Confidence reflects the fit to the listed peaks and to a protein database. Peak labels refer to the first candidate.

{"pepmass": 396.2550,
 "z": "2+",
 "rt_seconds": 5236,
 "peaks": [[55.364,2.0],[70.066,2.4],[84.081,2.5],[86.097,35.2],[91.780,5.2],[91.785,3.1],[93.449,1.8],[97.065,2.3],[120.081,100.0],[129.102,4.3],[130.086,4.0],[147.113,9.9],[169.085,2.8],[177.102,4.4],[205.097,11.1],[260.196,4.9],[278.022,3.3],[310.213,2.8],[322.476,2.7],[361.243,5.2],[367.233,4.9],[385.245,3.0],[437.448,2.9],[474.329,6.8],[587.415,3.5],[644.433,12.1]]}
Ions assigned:
ion	m/z
y1	147.113
y2	260.196
y3	361.243
y4	474.329
y5	587.415
y6	644.433
b2	205.097
y1-H2O	129.102
y1-NH3	130.086
a2	177.102
int. GILT	385.245
immonium K-NH3	84.081
immonium L/I	86.097
immonium F	120.081
Candidate sequences:
1) FGILTLK 99%
Mods: none
Calculated mass: 790.4953 Da
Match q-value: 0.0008
Protein: Leukocyte surface antigen CD47 (Cd47, Q61735)
Residues: 158-164
Organism: Mus musculus
Observed mass: 790.495 Da

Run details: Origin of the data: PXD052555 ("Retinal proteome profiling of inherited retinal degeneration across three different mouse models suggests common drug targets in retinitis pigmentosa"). The sample was taken from Mus musculus. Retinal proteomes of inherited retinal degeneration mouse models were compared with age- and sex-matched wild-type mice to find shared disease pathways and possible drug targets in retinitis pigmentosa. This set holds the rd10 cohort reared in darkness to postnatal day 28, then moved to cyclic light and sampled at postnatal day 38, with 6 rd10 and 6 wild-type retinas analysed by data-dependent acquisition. Experimental condition: material: retina; genotype: wild type; health: healthy; time: postnatal day 38; setting: dark rearing to postnatal day 28, then cyclic light rearing for 9 days; sex: male. Peptides were generated by digestion with trypsin. Acquisition details: instrument Q Exactive, fragmentation HCD.